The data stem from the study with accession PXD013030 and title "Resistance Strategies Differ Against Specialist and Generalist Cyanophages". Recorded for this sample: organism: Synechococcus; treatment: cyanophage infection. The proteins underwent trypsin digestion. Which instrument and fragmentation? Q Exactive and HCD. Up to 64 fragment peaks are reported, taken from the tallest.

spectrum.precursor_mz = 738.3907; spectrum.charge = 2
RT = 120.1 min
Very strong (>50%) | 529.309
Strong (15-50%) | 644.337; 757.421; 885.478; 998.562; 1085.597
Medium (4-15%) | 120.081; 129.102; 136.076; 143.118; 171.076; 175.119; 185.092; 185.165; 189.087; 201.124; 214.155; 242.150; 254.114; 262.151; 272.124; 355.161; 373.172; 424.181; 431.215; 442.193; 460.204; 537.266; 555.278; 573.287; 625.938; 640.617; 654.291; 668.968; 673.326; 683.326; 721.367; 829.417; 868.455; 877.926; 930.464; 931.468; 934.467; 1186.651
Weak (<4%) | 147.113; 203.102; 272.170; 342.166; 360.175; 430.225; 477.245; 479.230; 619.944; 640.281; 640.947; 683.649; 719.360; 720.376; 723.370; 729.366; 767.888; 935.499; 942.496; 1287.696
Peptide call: STTTSLQIDPGISR
Assignment confidence: confident
Mods: none
Monoisotopic mass: 1474.7627 Da
Precursor mass error: +2.8 ppm
Matched intensity: 62%
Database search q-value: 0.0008
Observed mass: 1474.767 Da
Residues the ladder does not order: S1-T2, P10-I12
Fragment assignments:
529.309 y5
885.478 y8
644.337 y6
757.421 y7
1085.597 y10
998.562 y9
272.124 b3-H2O
373.172 b4-H2O
214.155 int LQ-CO
175.119 y1
242.150 int LQ
262.151 y2
460.204 b5-H2O
1186.651 y11
185.092 int TT-H2O
189.087 b2
573.287 b6-H2O
171.076 b2-H2O
868.455 y8-NH3
201.124 int SL
1287.696 y12
203.102 int TT
719.360 b7